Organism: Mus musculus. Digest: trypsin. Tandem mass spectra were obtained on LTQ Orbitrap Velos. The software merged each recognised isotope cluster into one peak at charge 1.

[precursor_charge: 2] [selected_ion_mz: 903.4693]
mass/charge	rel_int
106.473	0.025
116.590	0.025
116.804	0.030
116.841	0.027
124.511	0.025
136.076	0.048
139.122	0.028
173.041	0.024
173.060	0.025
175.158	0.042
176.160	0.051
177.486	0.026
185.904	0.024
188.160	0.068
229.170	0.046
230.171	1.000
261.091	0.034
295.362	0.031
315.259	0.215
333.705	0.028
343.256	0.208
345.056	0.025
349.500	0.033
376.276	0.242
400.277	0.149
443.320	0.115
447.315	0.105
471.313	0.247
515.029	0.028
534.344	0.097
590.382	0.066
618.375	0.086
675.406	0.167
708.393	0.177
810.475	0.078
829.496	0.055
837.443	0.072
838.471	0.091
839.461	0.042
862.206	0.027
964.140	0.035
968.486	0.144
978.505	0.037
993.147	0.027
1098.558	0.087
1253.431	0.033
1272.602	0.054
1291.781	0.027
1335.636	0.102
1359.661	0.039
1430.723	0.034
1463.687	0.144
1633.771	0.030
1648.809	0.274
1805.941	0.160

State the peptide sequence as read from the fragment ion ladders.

The precursor has m/z 903.4693 and charge 2+, which gives a neutral mass of 1804.924 Da.

y ions: C-terminus first, starting mass water plus a proton (19.018):
y1 376.276: +357.258 = K(+229.16)
y2 447.315: +71.039 = A
y3 534.344: +87.029 = S
y4 708.393: +174.049 = C(+71.04)
y5 837.443: +129.050 = E
y6 968.486: +131.043 = M
y(n) 1335.636: +367.150 = unidentified residues
y(n) 1463.687: +128.051 = perhaps Q, or A + G (order unknown)
MH+ minus the last y ion: 342.24 = L/I with the terminal +229.16

b series (read from the N-terminus; start 1.007, a proton):
b1 343.256: +342.249 = L/I with the terminal +229.16
b2 400.277: +57.021 = G
b3 471.313: +71.036 = A
b4 618.375: +147.062 = F
b5 675.406: +57.031 = G
b6 838.471: +163.065 = Y
b8 1098.558: +260.087 = perhaps E + M (order unknown)
b9 1272.602: +174.044 = C(+71.04)
From the last b ion to the whole peptide (MH+ - H2O): 515.32 = unidentified residues

Answer: the peptide is (+229.16)-IGAFGYMEC(+71.04)SAK(+229.16), with calculated mass 1804.926 Da. The masses do not tell L from I, so that choice is not read from the ladders.

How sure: 99%
Annotation: 376.276 [y1], 447.315 [y2], 534.344 [y3], 708.393 [y4], 837.443 [y5], 968.486 [y6], 1335.636 [y9], 1463.687 [y11], 343.256 [b1], 400.277 [b2], 471.313 [b3], 618.375 [b4], 675.406 [b5], 838.471 [b6], 1098.558 [b8], 1272.602 [b9], 315.259 [a1], 443.320 [a3], 810.475 [a6], 1805.941 [precursor], 261.091 [int. ME], 136.076 [Imm-Y], 230.171 [whole tag]